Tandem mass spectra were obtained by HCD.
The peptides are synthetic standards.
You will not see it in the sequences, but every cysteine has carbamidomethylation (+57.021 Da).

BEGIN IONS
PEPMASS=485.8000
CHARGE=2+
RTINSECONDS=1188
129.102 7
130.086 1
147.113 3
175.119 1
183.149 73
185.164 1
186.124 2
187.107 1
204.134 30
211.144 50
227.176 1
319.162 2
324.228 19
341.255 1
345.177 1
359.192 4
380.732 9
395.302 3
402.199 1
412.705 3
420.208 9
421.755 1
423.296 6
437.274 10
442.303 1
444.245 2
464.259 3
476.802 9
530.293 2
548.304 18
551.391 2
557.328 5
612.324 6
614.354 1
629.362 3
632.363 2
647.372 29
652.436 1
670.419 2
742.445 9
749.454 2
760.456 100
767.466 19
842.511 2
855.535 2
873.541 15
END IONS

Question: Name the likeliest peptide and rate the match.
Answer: PILVKTDGK
Assignment confidence: 0.99
Other possibilities: none found

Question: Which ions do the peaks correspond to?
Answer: 129.10: y(1)-H2O+ | 130.09: y(1)-NH3+ | 147.11: y(1)+ | 183.15: a(2)+ | 186.12: y(2)-H2O+ | 187.11: y(2)-NH3+ | 204.13: y(2)+ | 211.14: b(2)+ | 227.18: int(IL) | 319.16: y(3)+ | 324.23: b(3)+ | 341.26: int(LVK) | 345.18: int(KTD) | 380.73: y(7)++ | 395.30: a(4)+ | 402.20: y(4)-H2O+ | 420.21: y(4)+ | 423.30: b(4)+ | 437.27: y(8)++ | 442.30: int(LVKT) | 444.25: int(VKTD) | 530.29: y(5)-H2O+ | 548.30: y(5)+ | 551.39: b(5)+ | 629.36: y(6)-H2O+ | 647.37: y(6)+ | 652.44: b(6)+ | 742.45: y(7)-H2O+ | 749.45: b(7)-H2O+ | 760.46: y(7)+ | 767.47: b(7)+ | 855.54: y(8)-H2O+ | 873.54: y(8)+